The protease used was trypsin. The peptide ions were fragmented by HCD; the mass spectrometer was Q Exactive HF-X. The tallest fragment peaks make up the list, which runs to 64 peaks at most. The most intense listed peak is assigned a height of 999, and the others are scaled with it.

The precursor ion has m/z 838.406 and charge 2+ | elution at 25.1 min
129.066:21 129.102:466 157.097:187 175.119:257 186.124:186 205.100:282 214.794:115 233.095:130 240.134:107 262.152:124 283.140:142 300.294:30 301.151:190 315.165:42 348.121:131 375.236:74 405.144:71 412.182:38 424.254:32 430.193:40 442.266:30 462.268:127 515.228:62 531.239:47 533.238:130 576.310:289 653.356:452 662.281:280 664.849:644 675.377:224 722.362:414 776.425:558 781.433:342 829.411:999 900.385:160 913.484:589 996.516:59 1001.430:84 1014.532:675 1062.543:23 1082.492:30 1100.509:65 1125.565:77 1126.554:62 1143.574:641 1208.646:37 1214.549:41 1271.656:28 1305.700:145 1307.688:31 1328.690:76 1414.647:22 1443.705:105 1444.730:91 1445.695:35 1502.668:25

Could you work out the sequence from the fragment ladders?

Converting the precursor at m/z 838.406 (2+) to neutral mass gives 1674.797 Da.

y ladder as read from the C-terminus, with water plus a proton (19.018) as the base:
y1 175.119: +156.101 = R
y2 262.152: +87.033 = S
y3 375.236: +113.084 = L/I
y4 462.268: +87.032 = S
y5 576.310: +114.042 = N
y6 675.377: +99.067 = V
y7 776.425: +101.048 = T
y8 913.484: +137.059 = H
y9 1014.532: +101.048 = T
y10 1143.574: +129.042 = E
y12 1328.690: +185.116 = a gap, perhaps G + K
y13 1443.705: +115.015 = D
Final y -> MH+: 232.10 = a gap, perhaps M + T

The b ions, taken from the N-terminus, build up from a proton (1.007):
b2 233.095: +232.088 = a gap, perhaps M + T
b3 348.121: +115.026 = D
b4 405.144: +57.023 = G
b5 533.238: +128.094 = K
b6 662.281: +129.043 = E
b8 900.385: +238.104 = a gap, perhaps H + T
b9 1001.430: +101.045 = T
b10 1100.509: +99.079 = V
b11 1214.549: +114.040 = N

These steps get as far as [232.088]DGKETHTVNSLSR, leaving the gaps open. L is written for L/I.

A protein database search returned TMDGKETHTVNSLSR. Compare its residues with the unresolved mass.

232.088 = TM (calculated 232.088)
Calculated mass 1674.800 Da; observed 1674.797 Da.

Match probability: 99%
What each peak is: 175.119: y1, 186.124: internal GK, 205.100: a2, 233.095: b2, 262.152: y2, 301.151: internal DGK, 315.165: internal GKE, 348.121: b3, 375.236: y3, 405.144: b4, 430.193: internal DGKE, 462.268: y4, 515.228: b5-18, 533.238: b5, 576.310: y5, 662.281: b6, 664.849: y12^2+, 675.377: y6, 722.362: y13^2+, 776.425: y7, 900.385: b8, 913.484: y8, 996.516: y9-18, 1001.430: b9, 1014.532: y9, 1082.492: b10-18, 1100.509: b10, 1125.565: y10-18, 1126.554: y10-17, 1143.574: y10, 1214.549: b11, 1328.690: y12, 1443.705: y13